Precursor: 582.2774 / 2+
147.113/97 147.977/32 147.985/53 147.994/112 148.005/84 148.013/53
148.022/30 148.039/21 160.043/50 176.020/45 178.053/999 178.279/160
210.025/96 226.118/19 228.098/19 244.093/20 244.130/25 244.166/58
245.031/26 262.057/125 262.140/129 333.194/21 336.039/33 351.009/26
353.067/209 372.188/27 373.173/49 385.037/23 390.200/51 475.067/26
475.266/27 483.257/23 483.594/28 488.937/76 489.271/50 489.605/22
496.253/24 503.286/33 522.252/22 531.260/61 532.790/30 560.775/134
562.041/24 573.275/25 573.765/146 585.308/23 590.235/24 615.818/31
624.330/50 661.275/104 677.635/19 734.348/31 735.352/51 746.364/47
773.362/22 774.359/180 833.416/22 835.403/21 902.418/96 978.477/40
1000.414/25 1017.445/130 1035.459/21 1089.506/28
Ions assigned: 147.113 -> y1 +K; 262.140 -> y2 +D; 390.200 -> y3 +Q; 503.286 -> y4 +L; 835.403 -> y7 +C[Carbamidomethyl]TA; 496.253 -> y8^2 +R; 590.235 -> b4; 661.275 -> b5 +A; 774.359 -> b6 +L; 902.418 -> b7 +Q; 1017.445 -> b8 +D; 244.130 -> y2-H2O; 372.188 -> y3-H2O; 373.173 -> y3-NH3; 1000.414 -> b8-NH3; 746.364 -> a6; 573.275 -> parent-H2O^2; 573.765 -> parent-NH3^2
Best candidate: [Carbamyl]-ERC[Carbamidomethyl]TALQDK [more likely than not, 80%]

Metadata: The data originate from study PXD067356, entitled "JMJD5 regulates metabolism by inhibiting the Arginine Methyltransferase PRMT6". Organisms in this study: Homo sapiens and Mus musculus. Cleavage enzyme: trypsin. How were the spectra acquired? On Orbitrap Fusion Lumos, using HCD.